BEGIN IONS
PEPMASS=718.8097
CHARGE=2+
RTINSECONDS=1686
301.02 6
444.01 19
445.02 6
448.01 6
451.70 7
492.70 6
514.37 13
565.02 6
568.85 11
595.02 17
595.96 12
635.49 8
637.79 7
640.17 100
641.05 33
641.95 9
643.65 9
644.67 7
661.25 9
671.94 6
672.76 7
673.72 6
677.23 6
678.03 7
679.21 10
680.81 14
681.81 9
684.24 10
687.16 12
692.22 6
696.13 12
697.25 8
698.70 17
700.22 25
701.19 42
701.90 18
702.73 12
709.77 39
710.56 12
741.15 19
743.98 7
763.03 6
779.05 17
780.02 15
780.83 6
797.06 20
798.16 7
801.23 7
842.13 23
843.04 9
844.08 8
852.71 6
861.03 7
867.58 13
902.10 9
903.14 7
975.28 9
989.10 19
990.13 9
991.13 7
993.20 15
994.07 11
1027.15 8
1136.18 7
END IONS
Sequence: DGQFM[+15.9949]TTPVSHSGG (0.99)
Modified residues: oxidation on M5
Elemental formula: C59H89N17O23S
Monoisotopic mass: 1435.6038 Da
Share of listed intensity explained: 48%
Bonds covered: 7 of 13
Neutral mass: 1435.605 Da
Order taken from the database: G2-Q3, P8-V9, S10-G14
Matched peaks: {"b3+": 301.02, "y5+": 444.01, "y5+ isotope": 445.02, "b4+": 448.01, "y11++": 568.85, "b5+": 595.02, "y7+": 640.17, "y7+ isotope": 641.05, "y13++": 661.25, "b6-H2O+": 678.03, "b6+": 696.13, "p-H2O++": 709.77, "y8+": 741.15, "b7-H2O+": 779.05, "b7+": 797.06, "b7+ isotope": 798.16, "y9+": 842.13, "y9+ isotope": 843.04, "b9-H2O+": 975.28, "b9+": 993.20, "b9+ isotope": 994.07, "y11+": 1136.18}

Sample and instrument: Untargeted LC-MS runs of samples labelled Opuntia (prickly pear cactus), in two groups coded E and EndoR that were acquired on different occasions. The enzyme used for digestion was trypsin. Fragmentation mode: CID. Fragments were measured at unit resolution, so match them within 0.5 m/z.